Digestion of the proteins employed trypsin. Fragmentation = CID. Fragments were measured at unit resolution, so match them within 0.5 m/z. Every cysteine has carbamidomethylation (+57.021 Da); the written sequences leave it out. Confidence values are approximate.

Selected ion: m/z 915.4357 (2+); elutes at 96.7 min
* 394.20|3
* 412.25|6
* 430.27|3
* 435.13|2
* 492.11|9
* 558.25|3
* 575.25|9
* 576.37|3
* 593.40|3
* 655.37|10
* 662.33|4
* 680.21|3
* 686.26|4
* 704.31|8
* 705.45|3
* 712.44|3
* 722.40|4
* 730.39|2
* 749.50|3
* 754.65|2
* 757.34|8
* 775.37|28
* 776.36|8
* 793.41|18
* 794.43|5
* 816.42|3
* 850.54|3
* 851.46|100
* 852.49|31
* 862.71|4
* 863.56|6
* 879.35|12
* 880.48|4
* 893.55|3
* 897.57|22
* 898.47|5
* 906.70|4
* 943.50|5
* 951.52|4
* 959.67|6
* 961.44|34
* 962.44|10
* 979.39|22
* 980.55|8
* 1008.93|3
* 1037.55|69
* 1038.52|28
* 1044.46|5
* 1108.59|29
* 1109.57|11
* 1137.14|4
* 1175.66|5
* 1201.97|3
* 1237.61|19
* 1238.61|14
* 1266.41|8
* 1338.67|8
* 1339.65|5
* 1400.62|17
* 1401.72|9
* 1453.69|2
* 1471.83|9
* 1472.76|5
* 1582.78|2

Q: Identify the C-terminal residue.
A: Lysine (K).

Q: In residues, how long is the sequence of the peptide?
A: 16 amino acid residues.

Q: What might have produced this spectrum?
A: SGTIAYEAWPVYDETK (0.99)

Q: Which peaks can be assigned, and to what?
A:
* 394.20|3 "n/a"
* 412.25|6 "b5-H2O"
* 430.27|3 "b5"
* 435.13|2 "n/a"
* 492.11|9 "y4"
* 558.25|3 "n/a"
* 575.25|9 "b6-H2O"
* 576.37|3 "b6-H2O isotope"
* 593.40|3 "b6"
* 655.37|10 "y5"
* 662.33|4 "n/a"
* 680.21|3 "n/a"
* 686.26|4 "n/a"
* 704.31|8 "b7-H2O"
* 705.45|3 "b7-H2O isotope"
* 712.44|3 "n/a"
* 722.40|4 "b7"
* 730.39|2 "n/a"
* 749.50|3 "n/a"
* 754.65|2 "n/a"
* 757.34|8 "n/a"
* 775.37|28 "b8-H2O"
* 776.36|8 "b8-H2O isotope"
* 793.41|18 "b8"
* 794.43|5 "b8 isotope"
* 816.42|3 "n/a"
* 850.54|3 "n/a"
* 851.46|100 "y7"
* 852.49|31 "y7 isotope"
* 862.71|4 "n/a"
* 863.56|6 "n/a"
* 879.35|12 "n/a"
* 880.48|4 "n/a"
* 893.55|3 "n/a"
* 897.57|22 "n/a"
* 898.47|5 "n/a"
* 906.70|4 "n/a"
* 943.50|5 "n/a"
* 951.52|4 "a9"
* 959.67|6 "n/a"
* 961.44|34 "b9-H2O"
* 962.44|10 "b9-H2O isotope"
* 979.39|22 "b9"
* 980.55|8 "b9 isotope"
* 1008.93|3 "n/a"
* 1037.55|69 "y8"
* 1038.52|28 "y8 isotope"
* 1044.46|5 "n/a"
* 1108.59|29 "y9"
* 1109.57|11 "y9 isotope"
* 1137.14|4 "n/a"
* 1175.66|5 "b11"
* 1201.97|3 "n/a"
* 1237.61|19 "y10"
* 1238.61|14 "y10 isotope"
* 1266.41|8 "n/a"
* 1338.67|8 "b12"
* 1339.65|5 "b12 isotope"
* 1400.62|17 "y11"
* 1401.72|9 "y11 isotope"
* 1453.69|2 "n/a"
* 1471.83|9 "y12"
* 1472.76|5 "y12 isotope"
* 1582.78|2 "b14"

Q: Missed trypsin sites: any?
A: The peptide contains none.

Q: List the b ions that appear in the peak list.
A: b5, b6, b7, b8, b9, b11, b12 and b14.